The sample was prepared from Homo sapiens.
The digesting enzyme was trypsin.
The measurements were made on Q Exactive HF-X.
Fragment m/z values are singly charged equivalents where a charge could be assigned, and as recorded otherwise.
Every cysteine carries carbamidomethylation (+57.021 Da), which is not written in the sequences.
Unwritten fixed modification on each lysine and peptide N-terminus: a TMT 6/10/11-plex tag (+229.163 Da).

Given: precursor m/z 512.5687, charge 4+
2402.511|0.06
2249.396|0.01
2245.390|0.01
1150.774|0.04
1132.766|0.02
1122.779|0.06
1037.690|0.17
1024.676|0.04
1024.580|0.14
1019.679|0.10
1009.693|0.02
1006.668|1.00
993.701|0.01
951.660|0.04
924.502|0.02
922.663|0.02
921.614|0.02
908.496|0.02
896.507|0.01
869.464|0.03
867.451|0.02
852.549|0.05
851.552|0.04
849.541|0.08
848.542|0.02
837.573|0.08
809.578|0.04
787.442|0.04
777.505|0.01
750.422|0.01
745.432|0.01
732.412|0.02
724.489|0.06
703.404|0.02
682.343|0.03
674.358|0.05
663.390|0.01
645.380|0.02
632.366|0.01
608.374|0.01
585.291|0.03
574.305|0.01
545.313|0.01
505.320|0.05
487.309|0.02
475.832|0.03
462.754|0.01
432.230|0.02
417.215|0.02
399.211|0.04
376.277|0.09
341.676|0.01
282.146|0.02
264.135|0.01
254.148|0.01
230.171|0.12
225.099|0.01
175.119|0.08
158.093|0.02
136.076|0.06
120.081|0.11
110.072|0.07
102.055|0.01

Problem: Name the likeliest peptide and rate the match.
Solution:
1. HKIISIFSGTEK (confidence 0.99)

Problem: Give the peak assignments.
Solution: [(102.055, "imm. E"), (110.072, "imm. H"), (120.081, "imm. F"), (230.171, "cleaved tag"), (376.277, "y1"), (475.832, "b4 2+"), (487.309, "y2-H2O"), (505.320, "y2"), (645.380, "y4-H2O"), (663.390, "y4"), (724.489, "b2"), (732.412, "y5-H2O"), (750.422, "y5"), (809.578, "a3"), (837.573, "b3"), (1009.693, "a5"), (1019.679, "b5-H2O"), (1037.690, "b5"), (1122.779, "a6"), (1132.766, "b6-H2O"), (1150.774, "b6")]

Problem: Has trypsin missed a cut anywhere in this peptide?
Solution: 1, on the C-terminal side of K2.